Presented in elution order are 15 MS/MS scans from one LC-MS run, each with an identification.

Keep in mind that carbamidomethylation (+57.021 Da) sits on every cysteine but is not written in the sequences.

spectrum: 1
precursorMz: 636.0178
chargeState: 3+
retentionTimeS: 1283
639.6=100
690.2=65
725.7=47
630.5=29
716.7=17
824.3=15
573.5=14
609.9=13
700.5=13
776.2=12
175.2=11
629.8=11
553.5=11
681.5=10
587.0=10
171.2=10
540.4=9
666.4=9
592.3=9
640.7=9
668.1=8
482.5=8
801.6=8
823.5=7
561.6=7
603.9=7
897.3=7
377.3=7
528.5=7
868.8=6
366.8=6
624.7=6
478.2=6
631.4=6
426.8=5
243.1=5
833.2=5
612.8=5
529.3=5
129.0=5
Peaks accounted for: b2 171.2, y1 175.2, y12 3+ 426.8, b6 528.5, y10 2+ 540.4, y12 2+ 639.6, y13 2+ 690.2, y14-H2O 2+ 716.7, y14 2+ 725.7, y15 2+ 776.2, y7 823.5, y16 2+ 833.2, y17 2+ 868.8, y18 2+ 897.3
Top hit: LGANTATPTAANAPARPRR, 0.99
Bond coverage: 10 of 18; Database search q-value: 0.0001

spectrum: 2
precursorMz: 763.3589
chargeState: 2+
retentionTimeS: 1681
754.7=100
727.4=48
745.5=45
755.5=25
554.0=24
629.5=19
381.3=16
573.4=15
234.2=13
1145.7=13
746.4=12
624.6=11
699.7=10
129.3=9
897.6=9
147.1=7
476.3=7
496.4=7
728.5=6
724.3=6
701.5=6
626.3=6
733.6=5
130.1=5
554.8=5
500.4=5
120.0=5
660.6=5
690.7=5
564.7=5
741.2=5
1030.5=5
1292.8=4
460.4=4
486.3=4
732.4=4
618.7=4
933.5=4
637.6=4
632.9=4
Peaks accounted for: y1-H2O 129.3, y1 147.1, y2 234.2, y3 381.3, a5 486.3, b11 2+ 573.4, y5 624.6, b6 629.5, y13 2+ 699.7, precursor-H2O 2+ 754.7, y8 897.6, b10 1030.5, b11 1145.7, b12 1292.8
Top hit: QTGRADAAMQDFSK, 0.99
Bond coverage: 7 of 13; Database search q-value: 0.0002

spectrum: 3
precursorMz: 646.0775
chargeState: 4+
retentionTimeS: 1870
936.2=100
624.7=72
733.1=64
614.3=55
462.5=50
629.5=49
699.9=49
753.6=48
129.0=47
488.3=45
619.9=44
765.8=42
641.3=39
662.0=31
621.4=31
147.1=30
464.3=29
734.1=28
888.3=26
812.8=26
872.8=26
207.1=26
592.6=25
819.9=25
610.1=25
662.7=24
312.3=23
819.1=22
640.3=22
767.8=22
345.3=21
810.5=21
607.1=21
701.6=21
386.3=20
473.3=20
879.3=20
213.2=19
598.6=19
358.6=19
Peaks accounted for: y1-H2O 129.0, y1 147.1, b4 386.3, y8 2+ 462.5, y4 464.3, b9 2+ 473.3, b6 598.6, y17 3+ 624.7, y18 3+ 662.0, y19 3+ 699.9, y20 3+ 733.1, y14 2+ 753.6, b15 2+ or y21 3+ 765.8, b23 3+ 812.8, y15 2+ 819.1, y17 2+ 936.2
Top hit: TGKVVLLPHMGSATHESRTDMGEK, 0.90
Bond coverage: 9 of 23; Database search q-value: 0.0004

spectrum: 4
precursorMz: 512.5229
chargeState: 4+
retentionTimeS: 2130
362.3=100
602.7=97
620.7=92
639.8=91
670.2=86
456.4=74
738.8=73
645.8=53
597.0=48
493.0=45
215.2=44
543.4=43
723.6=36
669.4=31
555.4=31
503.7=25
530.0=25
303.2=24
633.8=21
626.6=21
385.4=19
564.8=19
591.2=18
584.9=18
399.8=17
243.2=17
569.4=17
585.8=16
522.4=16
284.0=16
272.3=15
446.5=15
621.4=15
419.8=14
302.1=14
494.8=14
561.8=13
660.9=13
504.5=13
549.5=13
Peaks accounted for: a2 215.2, b2 243.2, y2 303.2, y6 2+ 399.8, y13 3+ or y8 2+ 493.0, y9 2+ 549.5, y10 2+ 584.9, y16 3+ 602.7, y11 2+ 620.7, y12 2+ 670.2, y13 2+ 738.8
Top hit: LENSQHVAAIADRPLEQR, 0.99
Bond coverage: 8 of 17; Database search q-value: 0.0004

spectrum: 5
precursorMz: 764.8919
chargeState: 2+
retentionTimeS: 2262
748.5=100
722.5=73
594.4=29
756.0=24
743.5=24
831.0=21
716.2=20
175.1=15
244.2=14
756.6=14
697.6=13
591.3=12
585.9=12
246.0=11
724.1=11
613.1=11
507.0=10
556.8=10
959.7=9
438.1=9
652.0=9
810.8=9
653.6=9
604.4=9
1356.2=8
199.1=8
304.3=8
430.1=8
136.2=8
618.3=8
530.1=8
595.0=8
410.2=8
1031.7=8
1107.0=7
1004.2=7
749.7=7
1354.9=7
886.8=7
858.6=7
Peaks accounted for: Y immonium 136.2, y1 175.1, a2 199.1, y10 2+ 594.4, y11 2+ 652.0, precursor-H2O 2+ 756.0, a8 858.6, b8 886.8, y9 1031.7, b12 1354.9
Top hit: IIDRTTGETFYGR, 0.90
Bond coverage: 5 of 12; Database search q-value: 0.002

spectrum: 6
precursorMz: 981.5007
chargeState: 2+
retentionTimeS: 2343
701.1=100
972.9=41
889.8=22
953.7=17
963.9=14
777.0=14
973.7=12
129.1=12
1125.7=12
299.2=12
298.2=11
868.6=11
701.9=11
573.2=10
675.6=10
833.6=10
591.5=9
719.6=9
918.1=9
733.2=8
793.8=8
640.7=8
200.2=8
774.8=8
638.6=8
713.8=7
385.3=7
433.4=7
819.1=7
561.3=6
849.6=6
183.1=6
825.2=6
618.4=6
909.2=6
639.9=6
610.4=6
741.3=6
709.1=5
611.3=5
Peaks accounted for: y1-H2O 129.1, b3 298.2, y4 433.4, y6 591.5, b6-NH3 618.4, y14 2+ 733.2, y8 793.8, y17 2+ 889.8, precursor-H2O 2+ 972.9, y11 1125.7
Top hit: IALLSHSDFGQSDSASAKK, 0.90
Bond coverage: 7 of 18; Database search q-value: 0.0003

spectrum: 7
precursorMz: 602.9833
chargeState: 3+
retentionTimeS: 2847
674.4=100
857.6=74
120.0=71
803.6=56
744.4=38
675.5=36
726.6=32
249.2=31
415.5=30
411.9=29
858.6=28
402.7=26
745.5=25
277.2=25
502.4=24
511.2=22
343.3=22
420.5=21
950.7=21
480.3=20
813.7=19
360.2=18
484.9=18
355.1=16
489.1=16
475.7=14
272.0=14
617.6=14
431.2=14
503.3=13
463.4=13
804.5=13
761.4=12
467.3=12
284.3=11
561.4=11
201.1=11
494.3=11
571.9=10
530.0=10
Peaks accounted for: F immonium 120.0, b5 2+ 272.0, y3-NH3 343.3, y3 360.2, y8 2+ 402.7, b8-H2O 2+ 420.5, y4 431.2, y9 2+ 475.7, y5 502.4, y6 617.6, y7 674.4, y7 isotope 675.5, b7-H2O 726.6, b7 744.4, y8 803.6, y8 isotope 804.5, b8 857.6, b8 isotope 858.6, y9 950.7
Top hit: NLRGTTTLFEGDAANVK, 0.99
Bond coverage: 9 of 16; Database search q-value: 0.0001

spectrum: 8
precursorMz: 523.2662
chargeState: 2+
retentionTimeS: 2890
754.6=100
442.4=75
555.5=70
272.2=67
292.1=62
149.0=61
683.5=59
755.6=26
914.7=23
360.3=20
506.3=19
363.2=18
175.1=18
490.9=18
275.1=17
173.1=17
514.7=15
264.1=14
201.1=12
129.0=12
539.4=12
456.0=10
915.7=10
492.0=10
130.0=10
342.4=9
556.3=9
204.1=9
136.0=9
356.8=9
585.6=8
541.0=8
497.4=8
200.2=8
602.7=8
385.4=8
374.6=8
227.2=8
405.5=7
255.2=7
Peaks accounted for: y1 175.1, y2-NH3 255.2, a2 264.1, y2 272.2, b2 292.1, y6 2+ 342.4, b3 363.2, y3 385.4, y4 442.4, y5 555.5, y5 isotope 556.3, y6 683.5, y7 754.6, y7 isotope 755.6, y8 914.7, y8 isotope 915.7
Top hit: MCAQLGLPR, 0.99
Bond coverage: 8 of 8; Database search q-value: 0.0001

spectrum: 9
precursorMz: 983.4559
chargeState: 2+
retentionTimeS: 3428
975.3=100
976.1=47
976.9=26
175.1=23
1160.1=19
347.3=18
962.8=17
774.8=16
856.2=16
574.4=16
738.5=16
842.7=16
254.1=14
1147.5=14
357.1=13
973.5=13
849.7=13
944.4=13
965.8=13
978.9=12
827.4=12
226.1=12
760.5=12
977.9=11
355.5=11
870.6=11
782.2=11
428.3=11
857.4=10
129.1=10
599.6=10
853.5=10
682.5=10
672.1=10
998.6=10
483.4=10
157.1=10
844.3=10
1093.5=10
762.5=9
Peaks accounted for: y1-H2O 157.1, y1 175.1, b3-H2O 226.1, y3 347.3, b4 357.1, b5 428.3, y10 2+ 574.4, y9-H2O 973.5, y10 1147.5
Top hit: ATALAEFDRQWSGGEGDR, 0.90
Bond coverage: 5 of 17; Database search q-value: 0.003

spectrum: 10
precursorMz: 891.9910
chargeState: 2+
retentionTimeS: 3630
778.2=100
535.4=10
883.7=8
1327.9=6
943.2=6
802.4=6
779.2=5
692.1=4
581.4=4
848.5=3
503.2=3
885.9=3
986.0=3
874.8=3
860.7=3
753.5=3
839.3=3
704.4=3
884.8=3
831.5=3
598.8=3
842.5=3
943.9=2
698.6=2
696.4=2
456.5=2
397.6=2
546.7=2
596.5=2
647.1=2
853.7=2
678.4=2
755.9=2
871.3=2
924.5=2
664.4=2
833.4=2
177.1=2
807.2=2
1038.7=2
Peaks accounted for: y4 503.2, b5-H2O 535.4, y12 2+ 664.4, y14 2+ 778.2, b10 1038.7
Top hit: LDARPIATLSLEAQER, 0.90
Bond coverage: 4 of 15; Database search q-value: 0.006

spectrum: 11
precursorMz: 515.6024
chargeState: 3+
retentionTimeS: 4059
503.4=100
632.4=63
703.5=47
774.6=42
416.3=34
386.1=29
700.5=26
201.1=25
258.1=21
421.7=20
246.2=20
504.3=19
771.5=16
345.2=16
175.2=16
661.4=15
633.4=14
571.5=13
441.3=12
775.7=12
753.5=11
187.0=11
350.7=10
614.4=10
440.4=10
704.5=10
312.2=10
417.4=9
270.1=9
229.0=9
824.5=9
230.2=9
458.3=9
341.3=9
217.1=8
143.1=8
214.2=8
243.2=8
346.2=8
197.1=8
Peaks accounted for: y1 175.2, a2 214.2, y2 246.2, b3-NH3 312.2, y3 345.2, y4 416.3, y4 isotope 417.4, b8 2+ 421.7, b4-H2O 440.4, b4-NH3 441.3, b4 458.3, y5 503.4, y5 isotope 504.3, b5 571.5, y6-H2O 614.4, y6 632.4, y6 isotope 633.4, b6 700.5, y7 703.5, y7 isotope 704.5, b7 771.5, y8 774.6, y8 isotope 775.7, b8-H2O 824.5
Top hit: QLSEIEAAAESAVAR, 0.99
Bond coverage: 11 of 14; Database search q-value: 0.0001

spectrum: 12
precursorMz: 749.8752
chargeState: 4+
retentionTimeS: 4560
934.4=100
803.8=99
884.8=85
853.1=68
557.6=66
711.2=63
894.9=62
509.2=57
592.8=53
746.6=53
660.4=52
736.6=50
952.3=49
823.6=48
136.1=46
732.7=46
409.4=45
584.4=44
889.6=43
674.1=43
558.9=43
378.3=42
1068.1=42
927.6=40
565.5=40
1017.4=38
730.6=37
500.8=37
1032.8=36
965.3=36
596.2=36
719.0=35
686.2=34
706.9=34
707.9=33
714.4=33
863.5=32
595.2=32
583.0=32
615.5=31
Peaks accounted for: Y immonium 136.1, b9 2+ 509.2, b11 2+ 615.5, y13 2+ 746.6, y15 2+ 884.8, y16 2+ 934.4, b17 2+ 952.3, y8 965.3, b9 1017.4
Top hit: SANCLKNDNIVYIGDLIQKSEGEM[Oxidation]LR, 0.90
Bond coverage: 6 of 25; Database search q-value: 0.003

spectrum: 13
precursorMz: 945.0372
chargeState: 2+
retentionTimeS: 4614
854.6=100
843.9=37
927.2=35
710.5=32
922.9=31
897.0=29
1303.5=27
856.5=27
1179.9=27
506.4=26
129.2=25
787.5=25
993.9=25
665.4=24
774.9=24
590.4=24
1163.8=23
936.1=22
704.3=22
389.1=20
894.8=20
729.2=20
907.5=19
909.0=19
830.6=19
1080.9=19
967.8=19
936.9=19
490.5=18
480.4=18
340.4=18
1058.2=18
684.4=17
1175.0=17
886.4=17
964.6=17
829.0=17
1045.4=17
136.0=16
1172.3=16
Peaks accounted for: y1-H2O 129.2, y5 490.5, b6 684.4, y7 710.5, b16 2+ 843.9, b8 897.0, y9 922.9, precursor-H2O 2+ 936.1, b9 967.8, y10 993.9, b10 1080.9, b11 1179.9
Top hit: ARVPYPIVALVGYTNAGK, 0.90
Bond coverage: 7 of 17; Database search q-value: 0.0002

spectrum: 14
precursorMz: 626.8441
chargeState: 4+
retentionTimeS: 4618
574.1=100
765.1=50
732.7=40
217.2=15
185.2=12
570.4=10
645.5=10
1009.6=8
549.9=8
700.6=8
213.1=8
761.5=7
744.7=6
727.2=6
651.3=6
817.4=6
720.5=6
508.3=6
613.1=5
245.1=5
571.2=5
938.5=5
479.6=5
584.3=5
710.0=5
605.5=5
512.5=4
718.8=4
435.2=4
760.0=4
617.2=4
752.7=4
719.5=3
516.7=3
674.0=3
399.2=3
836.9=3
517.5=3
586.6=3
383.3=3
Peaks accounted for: a2 185.2, y10 2+ 586.6, y5 645.5, y19 3+ 732.7, y20 3+ 765.1
Top hit: VLPPSWRPDVEGKADLVEEIVR, 0.90
Bond coverage: 4 of 21; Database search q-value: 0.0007

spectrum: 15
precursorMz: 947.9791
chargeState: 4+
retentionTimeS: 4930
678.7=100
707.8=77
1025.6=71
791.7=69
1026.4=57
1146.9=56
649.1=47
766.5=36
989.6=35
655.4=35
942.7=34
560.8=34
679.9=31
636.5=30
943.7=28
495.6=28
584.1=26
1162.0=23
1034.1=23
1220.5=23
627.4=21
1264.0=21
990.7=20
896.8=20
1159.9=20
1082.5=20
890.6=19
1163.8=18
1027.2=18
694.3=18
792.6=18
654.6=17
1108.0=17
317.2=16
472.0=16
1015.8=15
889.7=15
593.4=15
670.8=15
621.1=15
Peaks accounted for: y3 317.2, b18 3+ 593.4, b19 3+ or b12-H2O 2+ 627.4, b12 2+ 636.5, b14 2+ 707.8, b16 2+ 791.7, b18 2+ 889.7, y9 989.6, b22 2+ 1108.0
Top hit: RTGRPAYELAGVAAPAPVTTAYTLSLGDPDAMEEAAR, 0.90
Bond coverage: 7 of 36; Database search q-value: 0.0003

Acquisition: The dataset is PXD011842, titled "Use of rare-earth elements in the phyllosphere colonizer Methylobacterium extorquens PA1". Derived from Methylorubrum extorquens PA1. Recorded for this sample: strain: PA1; material: bacterial cells. The digestion used trypsin. Measured on Orbitrap Fusion (HCD). Fragment m/z values are accurate only to about 0.5.